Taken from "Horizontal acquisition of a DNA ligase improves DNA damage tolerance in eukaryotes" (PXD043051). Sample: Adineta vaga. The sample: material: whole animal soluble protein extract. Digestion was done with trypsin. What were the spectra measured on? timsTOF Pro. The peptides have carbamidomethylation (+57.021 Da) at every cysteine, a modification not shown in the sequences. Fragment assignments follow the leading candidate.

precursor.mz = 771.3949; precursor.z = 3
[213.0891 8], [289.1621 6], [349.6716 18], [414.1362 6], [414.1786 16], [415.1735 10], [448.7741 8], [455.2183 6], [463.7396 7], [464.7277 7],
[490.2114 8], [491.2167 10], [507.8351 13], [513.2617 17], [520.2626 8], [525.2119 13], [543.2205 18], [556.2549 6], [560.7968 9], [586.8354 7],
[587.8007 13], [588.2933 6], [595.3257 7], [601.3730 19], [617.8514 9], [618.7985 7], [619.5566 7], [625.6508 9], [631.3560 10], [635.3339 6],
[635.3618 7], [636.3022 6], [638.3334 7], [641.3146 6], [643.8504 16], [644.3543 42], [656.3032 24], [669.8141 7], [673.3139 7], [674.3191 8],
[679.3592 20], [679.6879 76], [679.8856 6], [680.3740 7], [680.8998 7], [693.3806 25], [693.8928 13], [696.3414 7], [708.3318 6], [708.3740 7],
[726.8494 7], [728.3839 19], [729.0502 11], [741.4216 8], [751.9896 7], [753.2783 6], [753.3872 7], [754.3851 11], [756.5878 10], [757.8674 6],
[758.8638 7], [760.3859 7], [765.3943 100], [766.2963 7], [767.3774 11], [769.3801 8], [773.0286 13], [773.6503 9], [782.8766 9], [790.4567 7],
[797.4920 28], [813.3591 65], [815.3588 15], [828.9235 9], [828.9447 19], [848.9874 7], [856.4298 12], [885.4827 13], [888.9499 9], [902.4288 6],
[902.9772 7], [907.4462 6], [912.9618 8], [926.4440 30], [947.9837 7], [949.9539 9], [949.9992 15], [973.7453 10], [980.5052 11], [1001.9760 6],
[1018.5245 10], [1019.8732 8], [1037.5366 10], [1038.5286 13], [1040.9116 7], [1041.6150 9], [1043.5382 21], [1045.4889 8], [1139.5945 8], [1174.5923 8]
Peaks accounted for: -
Top candidate: no reliable match
Measured neutral mass: 2311.163 Da